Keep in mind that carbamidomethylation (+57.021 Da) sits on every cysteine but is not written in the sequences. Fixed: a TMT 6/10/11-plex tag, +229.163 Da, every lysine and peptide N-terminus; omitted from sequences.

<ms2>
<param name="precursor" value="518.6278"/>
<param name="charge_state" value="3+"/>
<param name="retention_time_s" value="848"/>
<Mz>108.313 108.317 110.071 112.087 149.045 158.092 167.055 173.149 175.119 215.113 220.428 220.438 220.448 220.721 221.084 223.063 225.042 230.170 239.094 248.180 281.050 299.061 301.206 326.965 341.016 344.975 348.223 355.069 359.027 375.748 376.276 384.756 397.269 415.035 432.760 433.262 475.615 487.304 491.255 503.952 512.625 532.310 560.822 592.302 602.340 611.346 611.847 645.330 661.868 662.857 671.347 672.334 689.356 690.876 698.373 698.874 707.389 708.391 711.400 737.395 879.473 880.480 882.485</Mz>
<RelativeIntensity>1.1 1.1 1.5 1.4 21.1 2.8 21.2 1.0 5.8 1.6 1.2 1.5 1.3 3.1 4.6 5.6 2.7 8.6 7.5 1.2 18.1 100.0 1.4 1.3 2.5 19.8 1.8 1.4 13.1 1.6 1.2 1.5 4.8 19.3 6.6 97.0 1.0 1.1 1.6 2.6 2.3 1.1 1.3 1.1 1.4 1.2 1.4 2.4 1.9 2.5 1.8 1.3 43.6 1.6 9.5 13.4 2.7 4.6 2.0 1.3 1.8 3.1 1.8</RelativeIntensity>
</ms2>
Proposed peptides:
  YKDPTGTTGR - confident
Precursor error: +0.0 ppm
Matched intensity: 36%
Bond coverage: 8 of 9
From protein: MCE family protein (DQK91_08325, A0A6P1ZIE9)
Location: 78-87
Observed mass: 1552.862 Da
Ions assigned: b3 2+ 433.26; y7 689.36; cleaved tag 230.17; y1 175.12; y1-NH3 158.09; precursor-H2O 3+ 512.63; b8 2+ 661.87; y7-H2O 671.35; b2 2+ 375.75; y2-NH3 215.11; y5 491.26; b7 2+ iso1 611.85; imm(R-NH3) 112.09; b7-H2O 2+ 602.34; y7-NH3 672.33; b6 2+ 560.82; b7 2+ 611.35; y6 592.30; b5 2+ 532.31

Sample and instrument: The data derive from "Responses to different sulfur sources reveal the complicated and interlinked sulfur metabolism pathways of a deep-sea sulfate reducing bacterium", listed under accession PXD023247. The sample analysed here came from Oceanidesulfovibrio marinus. Sample conditions: run type: fraction series; strain: CS1; material: cells. Protease: trypsin. Acquired on Q Exactive Plus with HCD.